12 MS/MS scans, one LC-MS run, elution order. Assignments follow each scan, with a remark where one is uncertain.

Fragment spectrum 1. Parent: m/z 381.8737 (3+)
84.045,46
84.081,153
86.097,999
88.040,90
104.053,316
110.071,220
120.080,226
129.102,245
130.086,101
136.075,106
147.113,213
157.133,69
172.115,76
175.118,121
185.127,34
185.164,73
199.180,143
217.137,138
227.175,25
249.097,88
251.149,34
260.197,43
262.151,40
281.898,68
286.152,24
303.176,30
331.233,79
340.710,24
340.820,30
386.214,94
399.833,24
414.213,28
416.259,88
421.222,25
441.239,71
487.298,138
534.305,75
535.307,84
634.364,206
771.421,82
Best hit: MLQHFAIQR [near certain, 99%]
Mods: none | Chemical formula: C51H82N16O12S | Bond coverage: 6 of 8 | Source protein: Helicase SEN1 (SEN1, Q00416)
What each peak is:
175.118 y1
303.176 y2
416.259 y3
487.298 y4
634.364 y5
771.421 y6
386.214 y6++
421.222 b7++
286.152 y2-NH3
217.137 a2
157.133 internal AI-CO
185.127 internal AI
84.045 immonium Q-NH3
86.097 immonium L/I
104.053 immonium M
110.071 immonium H
120.080 immonium F

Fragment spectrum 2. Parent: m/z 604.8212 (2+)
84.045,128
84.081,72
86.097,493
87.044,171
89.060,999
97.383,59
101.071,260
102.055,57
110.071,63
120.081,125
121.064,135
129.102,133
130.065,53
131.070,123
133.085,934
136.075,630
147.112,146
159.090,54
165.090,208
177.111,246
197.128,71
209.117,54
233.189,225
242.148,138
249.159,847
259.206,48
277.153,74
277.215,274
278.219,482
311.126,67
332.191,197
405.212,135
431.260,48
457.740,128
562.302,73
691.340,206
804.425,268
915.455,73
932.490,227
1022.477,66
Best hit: YIQIEMVGQK [near certain, 99%]
Mods: none | Chemical formula: C54H89N13O16S | Bond coverage: 7 of 9 | Source protein: U3 small nucleolar RNA-associated protein 22 (UTP22, P53254)
What each peak is:
147.112 y1
332.191 y3
431.260 y4
562.302 y5
691.340 y6
804.425 y7
932.490 y8
277.153 b2
405.212 b3
129.102 y1-H2O
915.455 y8-NH3
457.740 y8-H2O++
249.159 a2
242.148 internal IQ
84.045 immonium E-H2O
84.081 immonium K-NH3
86.097 immonium L/I
101.071 immonium Q
102.055 immonium E
136.075 immonium Y

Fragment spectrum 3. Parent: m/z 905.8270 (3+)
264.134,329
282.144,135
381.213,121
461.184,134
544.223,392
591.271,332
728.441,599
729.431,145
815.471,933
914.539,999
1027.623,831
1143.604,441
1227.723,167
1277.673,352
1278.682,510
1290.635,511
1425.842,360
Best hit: [+42.0106]-STETTKPSITTTPTTVLVSPNTLKR [very likely, 90%]
Mods: acetylation on the N-terminus | Chemical formula: C117H203N31O42 | Bond coverage: 7 of 24 | Source protein: PAB1-binding protein 2 (PBP2, P38151)
What each peak is:
728.441 y6
815.471 y7
914.539 y8
1027.623 y9
1227.723 y11
1425.842 y13
461.184 b4
1290.635 b12
544.223 b5-H2O

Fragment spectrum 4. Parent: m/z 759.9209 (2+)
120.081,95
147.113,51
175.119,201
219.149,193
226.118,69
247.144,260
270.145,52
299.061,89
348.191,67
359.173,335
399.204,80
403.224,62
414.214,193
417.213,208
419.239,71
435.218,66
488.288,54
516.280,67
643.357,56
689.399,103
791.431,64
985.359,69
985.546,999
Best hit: FVTSVPQAPLQGFK [very likely, 90%]
Mods: none | Chemical formula: C72H111N17O19 | Bond coverage: 6 of 13 | Source protein: E3 ubiquitin-protein ligase HUL5 (HUL5, P53119)
What each peak is:
147.113 y1
689.399 y6
985.546 y9
247.144 b2
348.191 b3
435.218 b4
417.213 b4-H2O
516.280 b5-H2O
219.149 a2
226.118 internal PQ
120.081 immonium F

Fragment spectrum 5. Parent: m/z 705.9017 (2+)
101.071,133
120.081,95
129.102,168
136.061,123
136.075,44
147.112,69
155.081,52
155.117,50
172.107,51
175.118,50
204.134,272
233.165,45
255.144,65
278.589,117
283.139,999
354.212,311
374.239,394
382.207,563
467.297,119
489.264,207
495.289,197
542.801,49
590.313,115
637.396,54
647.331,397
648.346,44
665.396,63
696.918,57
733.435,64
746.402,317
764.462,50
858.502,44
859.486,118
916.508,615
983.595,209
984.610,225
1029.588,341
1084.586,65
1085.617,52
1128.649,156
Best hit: GKAPPLTKEGPTSK [very likely, 85%]
Mods: none | Chemical formula: C62H107N17O20 | Bond coverage: 4 of 13 | Source protein: Phospholipid-transporting ATPase accessory subunit CDC50 (CDC50, P25656)
What each peak is:
147.112 y1
489.264 y5
746.402 y7
354.212 b4
665.396 b7
129.102 y1-H2O

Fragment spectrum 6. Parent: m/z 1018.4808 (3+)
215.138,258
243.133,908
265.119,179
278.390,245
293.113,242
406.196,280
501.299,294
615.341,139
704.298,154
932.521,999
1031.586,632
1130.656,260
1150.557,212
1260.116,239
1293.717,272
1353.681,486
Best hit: LEYEGYTDSSSQASNQYVVGLFNPEKK [very likely, 90%]
Mods: none | Chemical formula: C135H201N33O48 | Bond coverage: 9 of 26 | Source protein: DNA-directed RNA polymerase I subunit RPA49 (RPA49, Q01080)
What each peak is:
501.299 y4
615.341 y5
932.521 y8
1031.586 y9
1130.656 y10
1293.717 y11
1260.116 y23++
243.133 b2
406.196 b3
215.138 a2
265.119 internal YT
293.113 internal EY

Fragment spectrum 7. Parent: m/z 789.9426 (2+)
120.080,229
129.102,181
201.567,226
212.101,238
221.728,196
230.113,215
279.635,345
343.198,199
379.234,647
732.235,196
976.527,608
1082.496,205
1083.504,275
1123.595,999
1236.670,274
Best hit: QTLLFTATITDQVK [very likely, 90%]
Mods: none | Chemical formula: C71H119N17O23 | Bond coverage: 4 of 13 | Source protein: ATP-dependent RNA helicase DBP8 (DBP8, P38719)
What each peak is:
976.527 y9
1123.595 y10
1236.670 y11
230.113 b2
343.198 b3
129.102 y1-H2O
212.101 b2-H2O
120.080 immonium F

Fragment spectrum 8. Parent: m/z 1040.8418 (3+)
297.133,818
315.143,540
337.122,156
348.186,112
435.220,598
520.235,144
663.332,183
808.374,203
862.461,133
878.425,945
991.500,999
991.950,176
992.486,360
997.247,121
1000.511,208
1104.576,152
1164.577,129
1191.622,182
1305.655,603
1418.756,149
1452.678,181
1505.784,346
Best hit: RPFSIGGFNTSSSNYSLNSILSQEVSSNK [very likely, 90%]
Mods: none | Chemical formula: C134H210N38O48 | Bond coverage: 13 of 28 | Source protein: GTPase-activating protein BEM2/IPL2 (BEM2, P39960)
What each peak is:
348.186 y3
435.220 y4
663.332 y6
878.425 y8
991.500 y9
1104.576 y10
1191.622 y11
1305.655 y12
1418.756 y13
1505.784 y14
862.461 b8
1164.577 b11
1452.678 b14
808.374 b15++

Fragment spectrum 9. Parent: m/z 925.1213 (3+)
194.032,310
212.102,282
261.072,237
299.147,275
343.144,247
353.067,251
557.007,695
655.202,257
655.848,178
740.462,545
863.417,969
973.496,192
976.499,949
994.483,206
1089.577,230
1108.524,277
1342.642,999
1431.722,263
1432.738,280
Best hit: DIEGHSLLENYAPNMILSQSTGVER [very likely, 90%]
Mods: none | Chemical formula: C118H189N33O42S | Bond coverage: 6 of 24 | Source protein: Target of rapamycin complex 1 subunit TCO89 (TCO89, Q08921)
What each peak is:
863.417 y8
976.499 y9
1089.577 y10
1431.722 y13
994.483 b9
1108.524 b10
1342.642 b12
212.102 internal PN
343.144 internal PNM

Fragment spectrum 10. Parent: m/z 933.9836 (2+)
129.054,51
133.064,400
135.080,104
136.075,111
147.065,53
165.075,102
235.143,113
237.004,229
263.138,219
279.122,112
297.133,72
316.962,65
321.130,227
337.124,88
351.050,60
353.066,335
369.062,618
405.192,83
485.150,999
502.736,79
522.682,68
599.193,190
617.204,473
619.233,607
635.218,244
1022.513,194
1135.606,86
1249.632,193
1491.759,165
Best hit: YVINQNLDDIEVYLR [very likely, 90%]
Mods: none | Chemical formula: C84H131N21O27 | Bond coverage: 5 of 14 | Source protein: Serine/threonine-protein kinase MEC1 (MEC1, P38111)
What each peak is:
1022.513 y8
1135.606 y9
1249.632 y10
1491.759 y12
263.138 b2
235.143 a2
136.075 immonium Y

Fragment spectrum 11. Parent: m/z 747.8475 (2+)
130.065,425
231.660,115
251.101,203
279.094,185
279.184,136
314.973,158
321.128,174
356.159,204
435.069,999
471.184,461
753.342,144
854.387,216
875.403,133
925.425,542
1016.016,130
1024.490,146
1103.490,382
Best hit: DYILDFEFNYR [toss-up, 60%]
What each peak is:
875.403 y6
279.094 b2
356.159 y5-NH3++
251.101 a2

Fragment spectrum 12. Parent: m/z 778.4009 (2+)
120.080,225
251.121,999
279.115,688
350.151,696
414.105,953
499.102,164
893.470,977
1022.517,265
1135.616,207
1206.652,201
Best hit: MFAALEPLYEMLK [very likely, 90%]
Mods: none | Chemical formula: C73H114N14O19S2 | Bond coverage: 5 of 12 | Source protein: Serine/threonine-protein kinase TOR2 (TOR2, P32600)
What each peak is:
893.470 y7
1022.517 y8
1135.616 y9
1206.652 y10
279.115 b2
350.151 b3
251.121 a2
120.080 immonium F

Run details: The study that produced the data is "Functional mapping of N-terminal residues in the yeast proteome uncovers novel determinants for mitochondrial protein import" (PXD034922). The sample is from Saccharomyces cerevisiae. Sample conditions: strain: BY4741; material: cells; genotype: ARD1-protein A tagged; treatment: bait Ard1p (NatA); extract: IgG affinity purification of translating ribosomes (sel-TRAP). Cleavage enzyme: trypsin. Mass spectrometer: Q Exactive. Fragmentation method: HCD.